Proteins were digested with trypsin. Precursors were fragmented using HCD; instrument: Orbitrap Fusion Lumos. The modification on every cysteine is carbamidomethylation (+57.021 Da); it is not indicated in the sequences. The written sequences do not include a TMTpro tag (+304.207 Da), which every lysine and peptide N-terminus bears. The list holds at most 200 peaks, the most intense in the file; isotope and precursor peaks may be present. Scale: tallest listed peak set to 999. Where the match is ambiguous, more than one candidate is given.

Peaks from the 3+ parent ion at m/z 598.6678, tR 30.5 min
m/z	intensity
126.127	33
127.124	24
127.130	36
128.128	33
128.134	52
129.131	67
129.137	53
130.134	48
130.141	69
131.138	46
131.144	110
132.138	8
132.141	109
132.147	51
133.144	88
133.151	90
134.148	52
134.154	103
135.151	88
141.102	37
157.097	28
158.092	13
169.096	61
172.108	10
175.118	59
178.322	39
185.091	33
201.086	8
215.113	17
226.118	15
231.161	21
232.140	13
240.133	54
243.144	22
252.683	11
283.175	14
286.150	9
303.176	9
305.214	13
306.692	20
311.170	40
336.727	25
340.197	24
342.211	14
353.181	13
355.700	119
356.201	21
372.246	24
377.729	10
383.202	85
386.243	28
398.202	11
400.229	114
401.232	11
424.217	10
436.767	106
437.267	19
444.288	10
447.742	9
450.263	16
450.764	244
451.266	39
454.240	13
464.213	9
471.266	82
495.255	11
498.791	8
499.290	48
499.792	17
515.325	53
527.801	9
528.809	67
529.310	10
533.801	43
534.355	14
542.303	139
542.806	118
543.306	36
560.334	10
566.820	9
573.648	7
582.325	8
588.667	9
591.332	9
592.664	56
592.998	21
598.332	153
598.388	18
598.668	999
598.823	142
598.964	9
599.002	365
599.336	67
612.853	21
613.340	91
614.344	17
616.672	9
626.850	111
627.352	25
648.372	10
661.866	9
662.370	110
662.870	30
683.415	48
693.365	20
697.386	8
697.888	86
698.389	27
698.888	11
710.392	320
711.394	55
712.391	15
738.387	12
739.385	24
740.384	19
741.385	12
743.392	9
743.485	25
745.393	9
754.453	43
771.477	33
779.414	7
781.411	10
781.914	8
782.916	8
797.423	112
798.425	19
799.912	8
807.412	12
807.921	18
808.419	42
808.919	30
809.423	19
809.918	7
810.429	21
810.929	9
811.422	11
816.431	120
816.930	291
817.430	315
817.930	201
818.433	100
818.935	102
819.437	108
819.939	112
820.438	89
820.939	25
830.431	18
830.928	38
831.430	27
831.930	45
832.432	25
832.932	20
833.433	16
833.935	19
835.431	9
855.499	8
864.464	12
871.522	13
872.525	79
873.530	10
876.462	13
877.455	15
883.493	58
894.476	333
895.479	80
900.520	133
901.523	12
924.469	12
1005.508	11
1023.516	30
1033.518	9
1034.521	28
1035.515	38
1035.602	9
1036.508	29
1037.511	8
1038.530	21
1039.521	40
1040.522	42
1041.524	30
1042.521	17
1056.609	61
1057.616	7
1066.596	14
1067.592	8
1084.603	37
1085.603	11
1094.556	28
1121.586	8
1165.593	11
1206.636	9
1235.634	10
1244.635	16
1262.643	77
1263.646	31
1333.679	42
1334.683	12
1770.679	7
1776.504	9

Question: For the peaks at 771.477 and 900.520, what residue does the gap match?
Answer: For a gap of 129.043, the match is glutamate (E), with residue mass 129.043.

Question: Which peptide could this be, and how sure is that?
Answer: RAPAAEPSPAAAPAGR
Confidence: 0.99

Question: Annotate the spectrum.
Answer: tag reporter = 126.127, tag reporter = 127.124, tag reporter = 127.130, tag reporter = 128.128, tag reporter = 128.134, tag reporter = 129.131, tag reporter = 129.137, tag reporter = 130.134, tag reporter = 130.141, tag reporter = 131.138, tag reporter = 131.144, tag reporter = 132.138, tag reporter = 132.141, tag reporter = 132.147, tag reporter = 133.144, tag reporter = 133.151, tag reporter = 134.148, tag reporter = 134.154, tag reporter = 135.151, internal AP-CO = 141.102, internal PS-CO = 157.097, y1-NH3 = 158.092, internal AP = 169.096, y1 = 175.118, internal PS = 185.091, internal AE = 201.086, y2-NH3 = 215.113, internal PAG = 226.118, b1^2 = 231.161, y2 = 232.140, internal APA = 240.133, y3-NH3 = 286.150, y3 = 303.176, tag ion = 305.214, b3-NH3^2 = 306.692, internal APAA = 311.170, b4-NH3^2 = 342.211, internal PSPA = 353.181, y8^2 = 355.700, y8^2 13C = 356.201, b5-NH3^2 = 377.729, y4-NH3 = 383.202, b5^2 = 386.243, y4 = 400.229, y4 13C = 401.232, internal PSPAA = 424.217, y10^2 = 447.742, b6^2 = 450.764, b6^2 13C = 451.266, y5-NH3 = 454.240, y5 = 471.266, internal PSPAAA = 495.255, b7^2 = 499.290, b7^2 13C = 499.792, b2-NH3 = 515.325, b8-H2O^2 = 533.801, y6 = 542.303, y6 13C = 543.306, b9-H2O^2 = 582.325, b9^2 = 591.332, precursor-H2O^3 = 592.664, precursor-H2O^3 13C = 592.998, precursor^3 = 598.668, precursor^3 13C = 599.002, precursor^3 13C2 = 599.336, y7 = 613.340, y7 13C = 614.344, b10^2 = 626.850, b10^2 13C = 627.352, b11^2 = 662.370, b11^2 13C = 662.870, b4-NH3 = 683.415, y8-NH3 = 693.365, b12^2 = 697.888, b12^2 13C = 698.389, b12^2 13C2 = 698.888, y8 = 710.392, y8 13C = 711.394, y8 13C2 = 712.391, a5 = 743.485, b5-NH3 = 754.453, b5 = 771.477, y9-H2O = 779.414, y9 = 797.423, y9 13C = 798.425, a6 = 872.525, a6 13C = 873.530, y10-H2O = 876.462, y10-NH3 = 877.455, b6-NH3 = 883.493, y10 = 894.476, y10 13C = 895.479, b6 = 900.520, b6 13C = 901.523, y11-H2O = 1005.508, y11 = 1023.516, a8 = 1056.609, a8 13C = 1057.616, b8-H2O = 1066.596, b8-H2O 13C = 1067.592, b8 = 1084.603, b8 13C = 1085.603, y12 = 1094.556, y13 = 1165.593, y14-H2O = 1244.635, y14 = 1262.643, y14 13C = 1263.646, y15 = 1333.679, y15 13C = 1334.683

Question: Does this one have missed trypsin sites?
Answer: It contains 1, located after R1.

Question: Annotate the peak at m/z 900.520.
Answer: What appears at m/z 900.520 is b6, namely the first 6 residues (RAPAAE), charge 1+.

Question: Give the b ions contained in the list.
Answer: b1, b5, b6, b7, b8, b9, b10, b11 and b12.